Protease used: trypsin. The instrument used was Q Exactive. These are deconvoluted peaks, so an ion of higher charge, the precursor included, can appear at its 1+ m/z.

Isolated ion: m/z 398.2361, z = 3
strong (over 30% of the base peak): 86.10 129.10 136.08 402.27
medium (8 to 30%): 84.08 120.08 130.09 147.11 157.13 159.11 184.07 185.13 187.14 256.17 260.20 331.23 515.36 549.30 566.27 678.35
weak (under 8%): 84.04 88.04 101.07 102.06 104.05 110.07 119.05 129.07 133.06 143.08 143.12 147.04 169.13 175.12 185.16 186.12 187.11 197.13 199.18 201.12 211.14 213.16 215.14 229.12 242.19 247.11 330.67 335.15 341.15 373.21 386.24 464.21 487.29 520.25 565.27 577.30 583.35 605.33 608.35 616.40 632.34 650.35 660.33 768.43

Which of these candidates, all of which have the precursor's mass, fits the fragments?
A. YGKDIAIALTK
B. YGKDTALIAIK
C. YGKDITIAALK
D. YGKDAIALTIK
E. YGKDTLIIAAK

Answer C: YGKDITIAALK. Matching b and y ions: 4 for A, 5 for B, 9 for C, 3 for D and 6 for E.

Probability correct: 99%
Assignments: 84.08 K-NH3 immonium; 86.10 L/I immonium; 88.04 D immonium; 129.10 y1-H2O; 130.09 y1-NH3; 136.08 Y immonium; 143.08 AA internal; 147.11 y1; 157.13 IA-CO internal; 185.13 IA internal; 186.12 GK internal; 187.14 IT-CO internal; 197.13 IT-H2O internal; 201.12 DI-CO internal; 215.14 IT internal; 229.12 DI internal; 242.19 y2-H2O; 256.17 IAA internal; 260.20 y2; 330.67 b6-H2O^2+; 331.23 y3; 402.27 y4; 464.21 b4; 515.36 y5; 549.30 a5; 577.30 b5; 616.40 y6; 650.35 a6; 660.33 b6-H2O; 678.35 b6